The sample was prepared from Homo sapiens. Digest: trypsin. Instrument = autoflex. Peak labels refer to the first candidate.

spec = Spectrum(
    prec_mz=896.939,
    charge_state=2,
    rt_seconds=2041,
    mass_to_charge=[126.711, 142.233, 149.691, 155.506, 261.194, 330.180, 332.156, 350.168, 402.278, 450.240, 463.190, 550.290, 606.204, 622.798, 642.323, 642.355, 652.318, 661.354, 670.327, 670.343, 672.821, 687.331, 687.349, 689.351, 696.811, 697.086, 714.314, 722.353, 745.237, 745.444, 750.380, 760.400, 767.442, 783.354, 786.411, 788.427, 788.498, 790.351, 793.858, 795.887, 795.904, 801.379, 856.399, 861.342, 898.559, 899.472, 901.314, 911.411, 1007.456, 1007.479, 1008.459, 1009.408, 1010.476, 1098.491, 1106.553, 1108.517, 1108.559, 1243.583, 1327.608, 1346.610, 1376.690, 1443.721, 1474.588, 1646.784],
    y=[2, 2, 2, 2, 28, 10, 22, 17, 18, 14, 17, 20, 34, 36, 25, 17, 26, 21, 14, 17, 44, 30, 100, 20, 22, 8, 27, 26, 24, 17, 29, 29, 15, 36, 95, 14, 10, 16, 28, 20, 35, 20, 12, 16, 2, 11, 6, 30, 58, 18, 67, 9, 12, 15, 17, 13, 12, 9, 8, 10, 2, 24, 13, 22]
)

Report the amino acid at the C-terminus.
K = lysine.

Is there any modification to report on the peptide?
Yes, as follows: carbamidomethylation on C9 and carbamidomethylation on C12.

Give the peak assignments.
m/z 332.156: b3-H2O
m/z 350.168: b3
m/z 402.278: y4
m/z 550.290: b5
m/z 672.821: y12++
m/z 687.349: b6
m/z 722.353: y13++
m/z 750.380: y7
m/z 786.411: b7
m/z 795.887: y14++
m/z 1007.456: y9
m/z 1008.459: y9 iso1
m/z 1106.553: y10
m/z 1243.583: y11
m/z 1327.608: y12-NH3
m/z 1443.721: y13
m/z 1646.784: b15

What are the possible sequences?
TTFVTHVPC[Carbamidomethyl]TSC[Carbamidomethyl]AAIK
Estimated confidence: 99%

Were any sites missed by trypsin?
Zero missed sites.